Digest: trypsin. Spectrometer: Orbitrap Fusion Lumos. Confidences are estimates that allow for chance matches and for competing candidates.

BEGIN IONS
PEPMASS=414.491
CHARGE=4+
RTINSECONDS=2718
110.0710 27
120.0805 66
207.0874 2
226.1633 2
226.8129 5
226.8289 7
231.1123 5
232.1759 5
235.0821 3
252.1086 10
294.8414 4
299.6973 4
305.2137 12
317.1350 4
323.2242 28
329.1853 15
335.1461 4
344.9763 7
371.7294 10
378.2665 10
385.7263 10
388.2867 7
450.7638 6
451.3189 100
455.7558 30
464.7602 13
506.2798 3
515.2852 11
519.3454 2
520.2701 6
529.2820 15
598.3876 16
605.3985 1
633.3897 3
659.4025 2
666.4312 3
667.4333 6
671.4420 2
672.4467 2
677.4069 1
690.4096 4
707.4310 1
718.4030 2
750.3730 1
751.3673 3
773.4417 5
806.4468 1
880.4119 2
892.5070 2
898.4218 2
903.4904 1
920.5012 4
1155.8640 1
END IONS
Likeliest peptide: [+304.2071]-HNTLGTEFK[+304.2071]
Probability correct: 0.95
Alternatives: none in contention
Mods: a TMTpro tag on the N-terminus and a TMTpro tag on K9
Theoretical neutral mass: 1653.9336 Da
Bond coverage: 5 of 8
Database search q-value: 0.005
Stretches of unproven order: H1-T3, G5-T6
Peak assignments: H immonium at 110.0710, F immonium at 120.0805, y1 2+ at 226.1633, y2 2+ at 299.6973, cleaved tag at 305.2137, b3 2+ at 329.1853, b4 2+ at 385.7263, y1 at 451.3189, b6-H2O 2+ at 455.7558, b6 2+ at 464.7602, b7 2+ at 529.2820, y2 at 598.3876